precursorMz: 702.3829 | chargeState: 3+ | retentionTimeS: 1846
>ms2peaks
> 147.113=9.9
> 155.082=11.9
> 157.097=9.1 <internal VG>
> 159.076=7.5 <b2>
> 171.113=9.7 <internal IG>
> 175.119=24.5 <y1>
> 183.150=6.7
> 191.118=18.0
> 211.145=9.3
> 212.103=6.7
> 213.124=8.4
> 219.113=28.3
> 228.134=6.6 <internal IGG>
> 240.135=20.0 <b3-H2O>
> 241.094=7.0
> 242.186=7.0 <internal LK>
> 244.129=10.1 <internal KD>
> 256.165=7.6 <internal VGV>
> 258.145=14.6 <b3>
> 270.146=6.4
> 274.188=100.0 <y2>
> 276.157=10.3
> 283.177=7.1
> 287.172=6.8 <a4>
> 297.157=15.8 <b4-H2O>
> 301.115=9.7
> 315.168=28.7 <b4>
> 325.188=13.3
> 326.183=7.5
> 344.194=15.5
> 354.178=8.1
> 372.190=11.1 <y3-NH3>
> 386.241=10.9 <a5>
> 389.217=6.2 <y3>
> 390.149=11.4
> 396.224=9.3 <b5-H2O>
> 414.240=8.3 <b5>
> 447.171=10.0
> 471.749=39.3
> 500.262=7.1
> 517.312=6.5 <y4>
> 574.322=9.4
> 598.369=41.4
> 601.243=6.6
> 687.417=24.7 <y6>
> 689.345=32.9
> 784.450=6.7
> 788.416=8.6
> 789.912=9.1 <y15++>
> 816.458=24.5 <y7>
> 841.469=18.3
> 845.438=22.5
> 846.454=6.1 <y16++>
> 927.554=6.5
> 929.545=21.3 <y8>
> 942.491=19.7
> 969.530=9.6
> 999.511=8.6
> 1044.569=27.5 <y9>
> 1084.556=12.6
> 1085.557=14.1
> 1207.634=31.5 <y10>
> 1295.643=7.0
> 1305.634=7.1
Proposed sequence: ASVGVIGGSGLYDIEGLKDVR
Estimated confidence: 0.99
Chemical formula: C92H153N25O31
Monoisotopic mass: 2104.1164 Da
Intensity explained: 49%
Bonds covered: 14 of 20
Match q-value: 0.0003
From protein: S-methyl-5'-thioadenosine phosphorylase (mtnP, A0A0K2GHH8)
Residues: 10-30
Residues the ladder does not order: A1-S2, G7-L11, G16-L17

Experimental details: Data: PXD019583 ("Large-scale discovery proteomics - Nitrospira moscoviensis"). Origin (species): Nitrospira moscoviensis. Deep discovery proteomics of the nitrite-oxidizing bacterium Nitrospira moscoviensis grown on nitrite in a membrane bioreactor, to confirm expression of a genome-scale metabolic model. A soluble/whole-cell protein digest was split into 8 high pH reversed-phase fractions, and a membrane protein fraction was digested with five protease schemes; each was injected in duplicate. Sample details: strain: M-1; genome: NZ_CP011801.1; material: cells; medium: NOB mineral salts medium with nitrite; setting: membrane bioreactor, steady state; extract: membrane protein fraction (DDM solubilised). Digestion protease: trypsin. Instrument for these spectra: Q Exactive.